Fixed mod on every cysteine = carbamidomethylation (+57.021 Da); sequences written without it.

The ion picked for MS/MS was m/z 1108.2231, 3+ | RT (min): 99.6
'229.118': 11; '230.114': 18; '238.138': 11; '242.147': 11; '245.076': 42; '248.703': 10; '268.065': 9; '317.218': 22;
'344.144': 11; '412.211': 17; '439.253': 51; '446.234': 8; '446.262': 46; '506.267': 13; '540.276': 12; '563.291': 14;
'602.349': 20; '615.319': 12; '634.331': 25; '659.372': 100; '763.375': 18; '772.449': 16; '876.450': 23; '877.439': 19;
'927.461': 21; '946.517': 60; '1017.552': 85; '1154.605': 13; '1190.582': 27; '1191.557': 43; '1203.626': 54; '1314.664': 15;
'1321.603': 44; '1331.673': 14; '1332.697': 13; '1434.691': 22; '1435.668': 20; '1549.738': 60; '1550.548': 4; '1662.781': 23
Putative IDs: {"GATINTPSM[+15.9949]LAVEDYIDALQWASSIGGVEGLK": "90%"}
Modified residues: oxidation on M9; Molecular formula: C146H232N36O50S; Theoretical neutral mass: 3321.6439 Da; Precursor error: +1.1 ppm; Intensity explained: 53%; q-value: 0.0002; Source protein: phosphoserine transaminase (PTTT1_LOCUS269, A0A8J9WZU8); Position in protein: 239-270
Assigned peaks: 317.218 = y3, 446.262 = y4, 602.349 = y6, 659.372 = y7, 772.449 = y8, 946.517 = y10, 1017.552 = y11, 1203.626 = y12, 1331.673 = y13, 230.114 = b3, 1314.664 = y13-NH3, 540.276 = b6-H2O, 1154.605 = b12-H2O, 229.118 = internal VE, 242.147 = internal LQ, 245.076 = internal ED, 344.144 = internal VED, 615.319 = internal PSM[+15.9949]LAV

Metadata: organism=Phaeodactylum tricornutum. Enzyme used for proteolysis: trypsin. Instrument of acquisition: Q Exactive Plus.